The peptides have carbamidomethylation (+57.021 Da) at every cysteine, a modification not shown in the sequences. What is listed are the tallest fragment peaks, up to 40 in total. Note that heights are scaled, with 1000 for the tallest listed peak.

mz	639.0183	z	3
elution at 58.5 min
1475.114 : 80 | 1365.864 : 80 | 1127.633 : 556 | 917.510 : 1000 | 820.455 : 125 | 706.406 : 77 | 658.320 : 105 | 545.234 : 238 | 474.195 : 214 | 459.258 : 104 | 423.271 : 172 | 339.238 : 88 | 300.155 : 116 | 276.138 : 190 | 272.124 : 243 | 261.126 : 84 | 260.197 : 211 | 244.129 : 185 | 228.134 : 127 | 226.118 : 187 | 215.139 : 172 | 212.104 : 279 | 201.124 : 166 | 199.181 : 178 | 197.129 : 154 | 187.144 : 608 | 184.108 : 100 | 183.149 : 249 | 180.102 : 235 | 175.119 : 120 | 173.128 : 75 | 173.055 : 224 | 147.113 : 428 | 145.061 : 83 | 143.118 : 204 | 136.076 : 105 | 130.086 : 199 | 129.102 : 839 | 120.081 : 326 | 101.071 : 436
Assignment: DGVQLM(+15.99)KPIPNFDALLK - 0.99
Modified residues: oxidation on M6
Elemental formula: C87H143N21O25S
Theoretical neutral mass: 1914.0285 Da
Precursor error: +2.4 ppm
Intensity explained: 71%
Bond coverage: 8 of 16
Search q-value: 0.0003
Protein match: Fructose-bisphosphate aldolase class 1 (fda, S5ZL84)
Position in protein: 122-138
Order not fixed by the main ion series: D1-G2, Q4-I9, F12-A14
Explained peaks:
1475.114 : 80 <?> | 1365.864 : 80 <?> | 1127.633 : 556 <?> | 917.510 : 1000 <y8> | 820.455 : 125 <y7> | 706.406 : 77 <y6> | 658.320 : 105 <internal PNFDAL> | 545.234 : 238 <internal PNFDA> | 474.195 : 214 <internal PNFD> | 459.258 : 104 <y8^2> | 423.271 : 172 <?> | 339.238 : 88 <internal KPI> | 300.155 : 116 <internal DAL> | 276.138 : 190 <internal M(+15.99)K> | 272.124 : 243 <b3> | 261.126 : 84 <internal LM(+15.99)> | 260.197 : 211 <y2> | 244.129 : 185 <a3> | 228.134 : 127 <internal VQ> | 226.118 : 187 <?> | 215.139 : 172 <?> | 212.104 : 279 <internal PN> | 201.124 : 166 <?> | 199.181 : 178 <?> | 197.129 : 154 <?> | 187.144 : 608 <y3^2> | 184.108 : 100 <internal PN-CO> | 183.149 : 249 <?> | 180.102 : 235 <?> | 175.119 : 120 <?> | 173.128 : 75 <?> | 173.055 : 224 <b2> | 147.113 : 428 <y1> | 145.061 : 83 <a2> | 143.118 : 204 <?> | 136.076 : 105 <?> | 130.086 : 199 <y1-NH3> | 129.102 : 839 <y1-H2O> | 120.081 : 326 <imm(F)> | 101.071 : 436 <imm(Q)>

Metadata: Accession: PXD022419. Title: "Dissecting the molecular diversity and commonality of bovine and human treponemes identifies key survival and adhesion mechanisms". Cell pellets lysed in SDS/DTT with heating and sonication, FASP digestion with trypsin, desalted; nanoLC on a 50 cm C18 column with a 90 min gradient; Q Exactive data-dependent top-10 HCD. The sample: organism: Treponema pedis; material: cell pellet. The digestion used trypsin. MS used: Q Exactive.